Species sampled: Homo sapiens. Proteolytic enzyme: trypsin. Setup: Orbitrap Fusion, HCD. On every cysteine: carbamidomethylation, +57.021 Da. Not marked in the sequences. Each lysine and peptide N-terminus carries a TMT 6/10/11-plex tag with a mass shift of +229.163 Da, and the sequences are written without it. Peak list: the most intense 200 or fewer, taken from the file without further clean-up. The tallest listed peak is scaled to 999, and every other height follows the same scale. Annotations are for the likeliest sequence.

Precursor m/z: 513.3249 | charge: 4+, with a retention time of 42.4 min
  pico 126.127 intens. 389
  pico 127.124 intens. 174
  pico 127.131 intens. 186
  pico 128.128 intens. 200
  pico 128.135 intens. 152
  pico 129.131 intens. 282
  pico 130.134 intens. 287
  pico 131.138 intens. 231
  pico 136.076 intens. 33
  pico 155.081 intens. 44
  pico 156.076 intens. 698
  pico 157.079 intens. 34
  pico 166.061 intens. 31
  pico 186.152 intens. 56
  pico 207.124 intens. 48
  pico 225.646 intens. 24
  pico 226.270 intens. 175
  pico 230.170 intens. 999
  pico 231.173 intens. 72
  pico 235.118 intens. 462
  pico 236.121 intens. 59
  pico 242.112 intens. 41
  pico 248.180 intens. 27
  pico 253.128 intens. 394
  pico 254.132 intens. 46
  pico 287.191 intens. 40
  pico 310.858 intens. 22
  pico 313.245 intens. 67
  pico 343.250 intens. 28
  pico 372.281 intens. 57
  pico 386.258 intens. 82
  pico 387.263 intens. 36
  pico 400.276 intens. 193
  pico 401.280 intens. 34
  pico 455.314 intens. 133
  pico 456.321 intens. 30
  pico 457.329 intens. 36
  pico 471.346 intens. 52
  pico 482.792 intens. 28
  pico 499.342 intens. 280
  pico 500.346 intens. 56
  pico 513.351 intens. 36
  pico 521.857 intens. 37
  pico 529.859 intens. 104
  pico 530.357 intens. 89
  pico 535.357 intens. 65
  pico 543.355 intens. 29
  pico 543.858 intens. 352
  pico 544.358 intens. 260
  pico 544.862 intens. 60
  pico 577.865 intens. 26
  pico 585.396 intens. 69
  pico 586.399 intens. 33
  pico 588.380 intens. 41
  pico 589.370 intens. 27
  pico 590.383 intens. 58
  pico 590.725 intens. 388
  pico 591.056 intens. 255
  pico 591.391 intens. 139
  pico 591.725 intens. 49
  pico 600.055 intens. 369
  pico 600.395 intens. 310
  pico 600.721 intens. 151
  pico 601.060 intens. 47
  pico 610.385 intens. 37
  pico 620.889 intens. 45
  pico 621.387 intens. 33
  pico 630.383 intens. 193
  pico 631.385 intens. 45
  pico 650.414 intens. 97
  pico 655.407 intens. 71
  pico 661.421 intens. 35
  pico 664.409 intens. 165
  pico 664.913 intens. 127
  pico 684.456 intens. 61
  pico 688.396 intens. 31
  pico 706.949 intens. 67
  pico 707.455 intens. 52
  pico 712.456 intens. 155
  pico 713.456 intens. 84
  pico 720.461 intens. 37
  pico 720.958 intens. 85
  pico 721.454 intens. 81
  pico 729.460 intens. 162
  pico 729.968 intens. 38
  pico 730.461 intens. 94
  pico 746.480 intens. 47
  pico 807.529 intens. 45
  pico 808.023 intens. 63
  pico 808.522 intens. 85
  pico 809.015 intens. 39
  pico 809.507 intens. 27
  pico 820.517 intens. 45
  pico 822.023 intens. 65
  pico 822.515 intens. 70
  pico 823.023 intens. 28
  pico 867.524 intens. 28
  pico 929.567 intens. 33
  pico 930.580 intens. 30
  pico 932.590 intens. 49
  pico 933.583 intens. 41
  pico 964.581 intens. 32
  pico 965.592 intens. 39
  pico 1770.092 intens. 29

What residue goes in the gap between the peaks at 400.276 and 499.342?
The step is 99.066; valine (V) has residue mass 99.068 and matches it.

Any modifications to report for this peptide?
No, none to report.

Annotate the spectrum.
* 126.127 = reporter
* 127.124 = reporter
* 127.131 = reporter
* 128.128 = reporter
* 128.135 = reporter
* 129.131 = reporter
* 130.134 = reporter
* 131.138 = reporter
* 155.081 = internal-PG
* 156.076 = y1
* 157.079 = y1 isotope
* 230.170 = tag ion
* 231.173 = tag ion isotope
* 235.118 = y2-H2O
* 236.121 = y2-H2O isotope
* 242.112 = internal-PGS
* 253.128 = y2
* 254.132 = y2 isotope
* 287.191 = b1
* 372.281 = a2
* 400.276 = b2
* 401.280 = b2 isotope
* 455.314 = internal-KP
* 456.321 = internal-KP isotope
* 457.329 = internal-VK
* 471.346 = a3
* 482.792 = y7++
* 499.342 = b3
* 500.346 = b3 isotope
* 543.858 = b6++
* 544.358 = b6++ isotope
* 544.862 = b6++ 2nd isotope
* 600.055 = b11+++
* 610.385 = y3
* 620.889 = b8++
* 621.387 = b8++ isotope
* 630.383 = b4
* 631.385 = b4 isotope
* 655.407 = b9-H2O++
* 661.421 = y8++
* 664.409 = b9++
* 664.913 = b9++ isotope
* 712.456 = internal-PGSIK
* 713.456 = internal-PGSIK isotope
* 720.958 = b10++
* 721.454 = b10++ isotope
* 729.460 = b5
* 730.461 = b5 isotope
* 809.507 = internal-PGSIKP
* 867.524 = y6
* 964.581 = y7
* 965.592 = y7 isotope

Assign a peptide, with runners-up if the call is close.
1. GLVMVKPGSIKPH (almost certain)

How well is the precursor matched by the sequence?
Computed m/z 513.3258, giving -1.8 ppm error.